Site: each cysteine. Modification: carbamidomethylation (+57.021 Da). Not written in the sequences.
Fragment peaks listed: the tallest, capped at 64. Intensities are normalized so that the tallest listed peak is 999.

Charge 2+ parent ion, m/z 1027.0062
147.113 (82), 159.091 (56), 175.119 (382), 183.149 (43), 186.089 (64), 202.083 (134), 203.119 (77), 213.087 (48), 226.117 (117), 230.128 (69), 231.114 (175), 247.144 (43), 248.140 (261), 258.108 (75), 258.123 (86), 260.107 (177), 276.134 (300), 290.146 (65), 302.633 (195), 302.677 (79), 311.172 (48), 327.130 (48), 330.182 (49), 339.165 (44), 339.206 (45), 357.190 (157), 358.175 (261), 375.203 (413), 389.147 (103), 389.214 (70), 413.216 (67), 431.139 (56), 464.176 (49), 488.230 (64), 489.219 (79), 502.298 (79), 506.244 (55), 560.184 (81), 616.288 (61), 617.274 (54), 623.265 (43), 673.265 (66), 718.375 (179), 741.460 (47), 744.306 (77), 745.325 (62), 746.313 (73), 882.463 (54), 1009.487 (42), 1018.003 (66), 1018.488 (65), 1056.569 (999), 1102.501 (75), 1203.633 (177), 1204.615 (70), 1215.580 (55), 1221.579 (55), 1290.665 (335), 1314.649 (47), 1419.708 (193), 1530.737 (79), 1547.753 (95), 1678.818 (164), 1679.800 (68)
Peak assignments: {"y1 +R": 175.12, "y2 +D": 290.15, "y3 +V": 389.21, "y4 +I": 502.30, "y6 +SE": 718.38, "y9 +PQI": 1056.57, "y10 +F": 1203.63, "y11 +S": 1290.67, "y12 +E": 1419.71, "y13 +Q": 1547.75, "y14 +M": 1678.82, "b2 +QF": 276.13, "b3 +V": 375.20, "b4 +M": 506.24, "y13-17": 1530.74, "b2-18": 258.12, "b3-18": 357.19, "b3-17": 358.18, "b4-18": 488.23, "b4-17": 489.22, "b5-18": 616.29, "b5-17": 617.27, "b6-18": 745.33, "b6-17": 746.31, "a2": 248.14, "precursor-18^2": 1018.00, "precursor-17^2": 1018.49, "int. PQ": 226.12, "int. FV": 247.14, "int. QE": 258.11, "int. MQ": 260.11, "int. MQE": 389.15}
Best hit: QFVMQESFPQISEIVDR (confidence 99%)
Modified residues: none
Elemental formula: C91H141N23O29S
Precursor mass error: -0.4 ppm
Backbone bonds with an ion: 12 of 16
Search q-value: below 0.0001
Protein: ADP-ribosylhydrolase ARH3 (EmuJ_001181500, A0A068Y1A1)
Species: Echinococcus multilocularis
Order not fixed by the main ion series: Q1-F2, P9-I11, S12-E13

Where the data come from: Organism(s): Echinococcus multilocularis. Recorded for this sample: material: metacestode vesicle tissue; method: nanoLC C18, Q Exactive, data-dependent label-free. The digesting enzyme was trypsin. The peptide ions were fragmented by HCD.